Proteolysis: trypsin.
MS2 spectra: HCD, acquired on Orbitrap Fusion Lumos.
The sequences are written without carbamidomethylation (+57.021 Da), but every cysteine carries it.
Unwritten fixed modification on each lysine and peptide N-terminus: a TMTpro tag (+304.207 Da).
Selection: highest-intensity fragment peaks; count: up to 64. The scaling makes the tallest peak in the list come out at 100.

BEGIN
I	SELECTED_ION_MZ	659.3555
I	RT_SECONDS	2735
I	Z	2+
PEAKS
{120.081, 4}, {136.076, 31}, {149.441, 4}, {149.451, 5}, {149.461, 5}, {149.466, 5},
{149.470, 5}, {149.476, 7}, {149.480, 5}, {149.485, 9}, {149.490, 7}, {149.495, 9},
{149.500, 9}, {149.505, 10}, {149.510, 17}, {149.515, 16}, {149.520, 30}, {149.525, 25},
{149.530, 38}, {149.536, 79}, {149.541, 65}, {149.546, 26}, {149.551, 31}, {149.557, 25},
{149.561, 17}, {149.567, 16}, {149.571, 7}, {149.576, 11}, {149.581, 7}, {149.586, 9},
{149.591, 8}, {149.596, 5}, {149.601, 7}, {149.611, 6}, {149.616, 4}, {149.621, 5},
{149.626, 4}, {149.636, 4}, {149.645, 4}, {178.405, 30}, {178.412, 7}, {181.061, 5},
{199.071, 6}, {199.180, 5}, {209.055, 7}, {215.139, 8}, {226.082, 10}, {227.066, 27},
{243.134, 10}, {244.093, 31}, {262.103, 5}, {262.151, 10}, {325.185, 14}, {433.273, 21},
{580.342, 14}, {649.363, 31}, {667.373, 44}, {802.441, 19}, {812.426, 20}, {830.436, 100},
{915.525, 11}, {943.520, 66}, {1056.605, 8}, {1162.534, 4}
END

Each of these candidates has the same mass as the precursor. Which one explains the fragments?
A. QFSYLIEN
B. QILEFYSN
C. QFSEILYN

Option A. b and y ions with a match: 7 for A, 1 for B and 3 for C.

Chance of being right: 0.99
Ions assigned:
120.081: imm. F
136.076: imm. Y
244.093: y2-H2O
262.103: y2
433.273: b1
580.342: b2
649.363: b3-H2O
667.373: b3
802.441: a4
812.426: b4-H2O
830.436: b4
915.525: a5
943.520: b5
1056.605: b6